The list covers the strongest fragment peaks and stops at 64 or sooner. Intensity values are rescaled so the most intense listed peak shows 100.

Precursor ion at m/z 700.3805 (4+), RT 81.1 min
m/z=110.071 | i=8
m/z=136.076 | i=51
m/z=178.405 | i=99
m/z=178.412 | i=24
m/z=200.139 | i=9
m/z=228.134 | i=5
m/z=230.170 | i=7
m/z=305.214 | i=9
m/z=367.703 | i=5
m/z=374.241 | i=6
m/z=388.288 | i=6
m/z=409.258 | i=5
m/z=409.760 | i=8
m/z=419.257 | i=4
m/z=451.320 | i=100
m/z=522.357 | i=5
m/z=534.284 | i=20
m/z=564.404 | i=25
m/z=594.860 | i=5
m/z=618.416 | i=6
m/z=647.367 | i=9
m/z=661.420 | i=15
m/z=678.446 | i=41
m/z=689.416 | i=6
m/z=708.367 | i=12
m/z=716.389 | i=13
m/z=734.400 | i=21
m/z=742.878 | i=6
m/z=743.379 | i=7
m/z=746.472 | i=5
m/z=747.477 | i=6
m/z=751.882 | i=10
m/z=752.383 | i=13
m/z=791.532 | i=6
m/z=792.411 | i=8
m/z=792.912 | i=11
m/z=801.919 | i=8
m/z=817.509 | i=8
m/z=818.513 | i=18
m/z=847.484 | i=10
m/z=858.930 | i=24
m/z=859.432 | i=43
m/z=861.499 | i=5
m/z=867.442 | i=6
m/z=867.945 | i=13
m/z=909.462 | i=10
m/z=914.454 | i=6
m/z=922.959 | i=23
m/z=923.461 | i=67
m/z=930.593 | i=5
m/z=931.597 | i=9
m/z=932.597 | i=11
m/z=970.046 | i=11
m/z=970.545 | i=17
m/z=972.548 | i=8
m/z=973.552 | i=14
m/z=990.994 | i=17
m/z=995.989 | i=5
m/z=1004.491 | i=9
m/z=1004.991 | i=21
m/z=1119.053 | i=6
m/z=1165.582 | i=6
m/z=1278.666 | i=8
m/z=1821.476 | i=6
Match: [+304.2071]-NDLSIC[+57.0215]GTLHSVDQYLNIK[+304.2071] [near certain]
Modifications: a TMTpro tag on the N-terminus, carbamidomethylation on C6 and a TMTpro tag on K19
Molecular formula: C110[13C]14H202N28[15N]4O38S
Theoretical neutral mass: 2797.4930 Da
Matched intensity: 54%
Protein: U6 snRNA-associated Sm-like protein LSm2 (LSM2, Q9Y333)
Location: 21-39
Protein's organism: Homo sapiens
Precursor neutral mass: 2797.493 Da
Order not fixed by the main ion series: C6-T8, V12-D13
Peak identities: 110.071 Imm-H, 136.076 Imm-Y, 200.139 internal LN-CO, 228.134 internal LN, 305.214 cleaved tag, 419.257 b1+, 451.320 y1+, 534.284 b2+, 564.404 y2+, 647.367 b3+, 661.420 y3-NH3+, 678.446 y3+, 708.367 b10++, 716.389 b4-H2O+, 734.400 b4+, 742.878 b11-H2O++, 743.379 b11-H2O++ 13C, 751.882 b11++, 752.383 b11++ 13C, 791.532 y4+, 792.411 b12-H2O++, 792.912 b12-H2O++ 13C, 847.484 b5+, 858.930 b13++, 859.432 b13++ 13C, 914.454 b14-NH3++, 922.959 b14++, 1004.491 b15++, 1165.582 b8+, 1278.666 b9+

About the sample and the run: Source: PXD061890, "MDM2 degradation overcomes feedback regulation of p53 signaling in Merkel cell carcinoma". Sample origin: Homo sapiens. Proteolytic enzyme: trypsin. Fragmentation: HCD; instrument: Orbitrap Fusion Lumos.